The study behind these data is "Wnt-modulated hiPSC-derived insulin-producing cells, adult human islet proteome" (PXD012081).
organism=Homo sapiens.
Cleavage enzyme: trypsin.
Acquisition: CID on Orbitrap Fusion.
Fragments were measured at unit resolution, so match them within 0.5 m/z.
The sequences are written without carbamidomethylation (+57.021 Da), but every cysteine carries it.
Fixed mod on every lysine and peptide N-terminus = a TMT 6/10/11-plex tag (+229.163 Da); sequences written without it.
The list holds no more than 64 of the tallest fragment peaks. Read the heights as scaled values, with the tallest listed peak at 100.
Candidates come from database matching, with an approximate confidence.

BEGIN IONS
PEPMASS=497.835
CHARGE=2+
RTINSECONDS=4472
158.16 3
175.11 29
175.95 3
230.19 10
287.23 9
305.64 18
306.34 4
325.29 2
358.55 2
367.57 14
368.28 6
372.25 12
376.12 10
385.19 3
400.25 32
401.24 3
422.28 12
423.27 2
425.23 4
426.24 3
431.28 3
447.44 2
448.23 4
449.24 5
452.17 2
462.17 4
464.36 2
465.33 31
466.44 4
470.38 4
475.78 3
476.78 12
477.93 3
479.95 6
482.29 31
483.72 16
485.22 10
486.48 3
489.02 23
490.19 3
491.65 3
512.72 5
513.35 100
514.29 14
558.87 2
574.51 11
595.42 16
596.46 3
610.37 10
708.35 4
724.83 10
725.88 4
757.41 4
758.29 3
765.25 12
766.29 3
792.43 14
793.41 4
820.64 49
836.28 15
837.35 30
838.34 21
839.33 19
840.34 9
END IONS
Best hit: GILPPLR
Estimated probability: 65%
Alternatives: GLLPPLR, probability 35%
The I/L forms fit the peaks equally well.
Matched peaks, assuming the first: 158.16 y1-NH3, 175.11 y1, 287.23 b1, 368.28 y3-NH3, 372.25 a2, 385.19 y3, 400.25 b2, 401.24 b2+i, 482.29 y4, 485.22 a3, 489.02 p-H2O(2+), 513.35 b3, 514.29 b3+i, 595.42 y5, 596.46 y5+i, 610.37 b4, 820.64 b6